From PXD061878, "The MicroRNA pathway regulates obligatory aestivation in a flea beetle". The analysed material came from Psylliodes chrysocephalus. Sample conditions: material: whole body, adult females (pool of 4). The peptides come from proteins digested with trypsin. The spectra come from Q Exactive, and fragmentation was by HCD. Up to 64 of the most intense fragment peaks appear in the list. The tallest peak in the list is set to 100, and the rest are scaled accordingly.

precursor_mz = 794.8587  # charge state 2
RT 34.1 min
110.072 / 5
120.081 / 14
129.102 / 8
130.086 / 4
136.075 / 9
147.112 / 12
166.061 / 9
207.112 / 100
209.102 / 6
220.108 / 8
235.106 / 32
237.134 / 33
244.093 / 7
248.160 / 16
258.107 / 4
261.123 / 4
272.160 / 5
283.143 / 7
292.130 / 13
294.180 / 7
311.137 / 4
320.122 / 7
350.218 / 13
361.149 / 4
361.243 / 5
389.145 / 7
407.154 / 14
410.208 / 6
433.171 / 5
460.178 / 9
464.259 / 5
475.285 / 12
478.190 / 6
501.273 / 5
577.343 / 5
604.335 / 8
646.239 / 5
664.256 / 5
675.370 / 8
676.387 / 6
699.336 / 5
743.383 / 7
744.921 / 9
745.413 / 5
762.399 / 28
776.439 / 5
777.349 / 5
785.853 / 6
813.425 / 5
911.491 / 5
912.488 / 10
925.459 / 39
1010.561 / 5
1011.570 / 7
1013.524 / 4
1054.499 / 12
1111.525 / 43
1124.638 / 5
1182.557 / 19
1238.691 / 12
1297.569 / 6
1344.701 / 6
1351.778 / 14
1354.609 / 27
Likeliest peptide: SFGDAGEYSAENITK
Probability: 0.99
Competing matches: none in contention
Mods: none
Monoisotopic mass: 1587.7053 Da
Error: -1.5 ppm
Explained intensity: 67%
Cleavages seen: 13 of 14
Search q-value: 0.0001
Residues the ladder does not order: S1-F2
Ion assignments:
mz,ion
120.08,Imm-F
129.10,y1-H2O
130.09,y1-NH3
136.08,Imm-Y
147.11,y1
207.11,a2
235.11,b2
244.09,int(EN)
248.16,y2
258.11,int(AGE)
292.13,b3
320.12,int(FGD)
361.24,y3
389.15,b4-H2O
407.15,b4
460.18,b5-H2O
475.29,y4
478.19,b5
604.34,y5
646.24,b7-H2O
664.26,b7
675.37,y6
762.40,y7
785.85,prec-H2O^2+
925.46,y8
1054.50,y9
1111.53,y10
1182.56,y11
1297.57,y12
1354.61,y13